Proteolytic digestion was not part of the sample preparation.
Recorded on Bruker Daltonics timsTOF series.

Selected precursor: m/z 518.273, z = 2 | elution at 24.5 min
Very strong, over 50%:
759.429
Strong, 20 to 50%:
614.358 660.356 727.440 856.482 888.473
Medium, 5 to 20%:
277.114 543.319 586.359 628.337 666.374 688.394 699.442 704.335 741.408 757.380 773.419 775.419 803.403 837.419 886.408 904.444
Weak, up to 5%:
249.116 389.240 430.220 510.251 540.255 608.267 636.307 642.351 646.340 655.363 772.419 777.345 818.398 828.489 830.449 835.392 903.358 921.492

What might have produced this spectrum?
FEAAREVTL
Confidence in the match: confident, 99%

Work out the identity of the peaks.
759.429 (y7), 888.473 (y8), 904.444 (b8), 803.403 (b7), 688.394 (y6), 277.114 (b2), 704.335 (b6)